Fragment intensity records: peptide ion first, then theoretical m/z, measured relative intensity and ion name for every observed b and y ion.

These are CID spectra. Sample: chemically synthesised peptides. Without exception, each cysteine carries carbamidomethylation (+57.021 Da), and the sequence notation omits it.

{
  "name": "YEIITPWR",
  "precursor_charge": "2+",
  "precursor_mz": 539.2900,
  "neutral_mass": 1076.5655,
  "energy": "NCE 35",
  "data": [[175.119,5.0,"y(1)"],[280.153,1.0,"y(4) 2+"],[293.113,86.0,"b(2)"],[336.695,2.0,"y(5) 2+"],[361.198,3.0,"y(2)"],[393.237,10.0,"y(6) 2+"],[406.197,54.0,"b(3)"],[457.758,6.0,"y(7) 2+"],[458.251,37.0,"y(3)"],[519.281,41.0,"b(4)"],[559.299,66.0,"y(4)"],[620.329,15.0,"b(5)"],[672.383,73.0,"y(5)"],[717.382,2.0,"b(6)"],[785.467,100.0,"y(6)"],[903.461,4.0,"b(7)"],[914.509,2.0,"y(7)"]]
}

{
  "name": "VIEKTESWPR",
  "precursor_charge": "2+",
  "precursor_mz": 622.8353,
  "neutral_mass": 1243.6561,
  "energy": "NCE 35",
  "data": [[213.160,12.0,"b(2)"],[272.172,20.0,"y(2)"],[342.202,8.0,"b(3)"],[452.238,31.0,"y(7) 2+"],[458.251,14.0,"y(3)"],[470.297,5.0,"b(4)"],[516.759,56.0,"y(8) 2+"],[545.283,38.0,"y(4)"],[571.345,10.0,"b(5)"],[573.301,34.0,"y(9) 2+"],[674.326,36.0,"y(5)"],[700.388,10.0,"b(6)"],[775.373,100.0,"y(6)"],[787.420,4.0,"b(7)"],[903.468,33.0,"y(7)"],[973.499,8.0,"b(8)"],[1032.511,44.0,"y(8)"],[1070.552,1.0,"b(9)"]]
}

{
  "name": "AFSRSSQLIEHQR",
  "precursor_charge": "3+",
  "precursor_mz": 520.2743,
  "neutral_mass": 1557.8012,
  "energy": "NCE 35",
  "data": [[175.119,7.5,"y(1)"],[219.113,4.5,"b(2)"],[220.622,11.9,"y(3) 2+"],[285.143,4.5,"y(4) 2+"],[303.178,17.9,"y(2)"],[306.145,1.5,"b(3)"],[318.659,4.5,"b(6) 2+"],[341.685,17.9,"y(5) 2+"],[382.688,7.5,"b(7) 2+"],[398.227,11.9,"y(6) 2+"],[439.230,16.4,"b(8) 2+"],[440.236,50.7,"y(3)"],[462.246,7.5,"b(4)"],[495.772,10.4,"b(9) 2+"],[505.773,19.4,"y(8) 2+"],[549.278,6.0,"b(5)"],[560.293,3.0,"b(10) 2+"],[569.279,100.0,"y(4)"],[627.339,3.0,"y(10) 2+"],[628.823,14.9,"b(11) 2+"],[636.310,4.5,"b(6)"],[670.855,49.2,"y(11) 2+"],[682.363,47.8,"y(5)"],[692.852,13.4,"b(12) 2+"],[744.389,9.0,"y(12) 2+"],[764.369,35.8,"b(7)"],[795.447,11.9,"y(6)"],[877.453,40.3,"b(8)"],[990.537,7.5,"b(9)"],[1119.579,6.0,"b(10)"]]
}

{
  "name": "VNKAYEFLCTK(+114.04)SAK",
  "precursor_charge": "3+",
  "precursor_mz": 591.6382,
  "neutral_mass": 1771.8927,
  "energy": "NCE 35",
  "data": [[207.129,2.0,"b(4) 2+"],[214.119,4.0,"b(2)"],[218.150,3.0,"y(2)"],[274.164,2.0,"y(4) 2+"],[305.182,16.0,"y(3)"],[324.687,6.0,"y(5) 2+"],[342.214,15.0,"b(3)"],[353.182,1.0,"b(6) 2+"],[404.703,31.0,"y(6) 2+"],[413.251,20.0,"b(4)"],[426.716,11.0,"b(7) 2+"],[461.245,27.0,"y(7) 2+"],[483.258,18.0,"b(8) 2+"],[534.779,32.0,"y(8) 2+"],[547.320,30.0,"y(4)"],[563.273,9.0,"b(9) 2+"],[576.314,11.0,"b(5)"],[599.300,2.0,"y(9) 2+"],[613.797,2.0,"b(10) 2+"],[648.367,57.0,"y(5)"],[680.832,9.0,"y(10) 2+"],[705.357,20.0,"b(6)"],[716.350,27.0,"y(11) 2+"],[734.866,9.0,"b(11) 2+"],[778.382,12.0,"b(12) 2+"],[780.398,55.0,"y(12) 2+"],[808.398,100.0,"y(6)"],[813.901,11.0,"b(13) 2+"],[837.419,22.0,"y(13) 2+"],[852.425,35.0,"b(7)"],[921.482,13.0,"y(7)"],[965.509,18.0,"b(8)"],[1068.551,3.0,"y(8)"],[1125.540,3.0,"b(9)"]]
}

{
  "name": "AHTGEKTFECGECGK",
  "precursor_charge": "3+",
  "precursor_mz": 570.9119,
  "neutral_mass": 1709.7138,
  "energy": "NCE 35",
  "data": [[209.103,17.7,"b(2)"],[310.151,3.9,"b(3)"],[364.165,3.9,"y(3)"],[493.208,2.0,"y(4)"],[544.213,3.9,"y(9) 2+"],[550.229,9.8,"y(5)"],[608.260,3.9,"y(10) 2+"],[701.292,37.3,"y(12) 2+"],[710.260,9.8,"y(6)"],[751.816,100.0,"y(13) 2+"],[782.811,3.9,"b(14) 2+"],[839.302,3.9,"y(7)"]]
}